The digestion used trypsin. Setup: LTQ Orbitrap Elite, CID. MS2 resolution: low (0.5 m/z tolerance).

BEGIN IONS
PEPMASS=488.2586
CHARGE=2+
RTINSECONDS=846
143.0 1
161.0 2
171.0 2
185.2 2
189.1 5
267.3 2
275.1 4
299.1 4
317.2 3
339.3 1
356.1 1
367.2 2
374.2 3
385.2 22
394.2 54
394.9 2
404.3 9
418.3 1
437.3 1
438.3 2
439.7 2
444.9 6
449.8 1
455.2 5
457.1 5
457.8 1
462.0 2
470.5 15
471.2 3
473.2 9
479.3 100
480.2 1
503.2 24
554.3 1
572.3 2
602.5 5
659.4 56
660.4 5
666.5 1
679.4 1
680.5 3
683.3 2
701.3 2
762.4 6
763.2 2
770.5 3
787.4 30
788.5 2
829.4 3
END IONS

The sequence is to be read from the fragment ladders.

With a charge of 2+, the precursor at m/z 488.2586 amounts to 974.503 Da as a neutral molecule.

In the y series, reading runs from the C-terminus and begins at water plus a proton (19.018):
y? 275.1: +256.1 = maybe K/Q + K/Q
y? 404.3: +129.2 = E
y? 503.2: +98.9 = V
y? 602.5: +99.3 = V
y? 659.4: +56.9 = G
y? 787.4: +128.0 = K/Q
Between the last y ion and the whole peptide (MH+): 188.1 = tentatively G + M, or S + T, order unknown

b-ion ladder, read starting at the N-terminus, from a single proton (1.007):
b2 189.1: +188.1 = tentatively G + M, or S + T, order unknown
b3 317.2: +128.1 = K/Q
b4 374.2: +57.0 = G
b5 473.2: +99.0 = V
b6 572.3: +99.1 = V
b7 701.3: +129.0 = E
b? 829.4: +128.1 = tentatively K/Q, or A + G, order unknown
(MH+ - H2O) less the final b ion: 128.1 = K/Q

Reading, N- to C-terminus: [gap 188.1](K/Q)GVVE[gap 128.1](K/Q) (unresolved stretches are given as masses).

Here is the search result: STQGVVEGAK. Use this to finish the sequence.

ST accounts for the 188.1 gap (calc. 188.080).
GA accounts for the 128.1 gap (calc. 128.059).
Calculated mass 974.503 Da; observed 974.503 Da.

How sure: near certain
Peak identities:
ion	m/z
parent-H2O^2+	479.3
y7	659.4
y8^2+	394.2
y8	787.4
y5	503.2
y8-H2O^2+	385.2
b5	473.2
y4	404.3
y9^2+	444.9
y6	602.5
y7 iso1	660.4
b2	189.1
b5-H2O	455.2
y3	275.1
b3-H2O	299.1
y8-NH3	770.5
b4	374.2
b9	829.4
b3	317.2
a2	161.0
b7	701.3
y8 iso1	788.5
b2-H2O	171.0
b6	572.3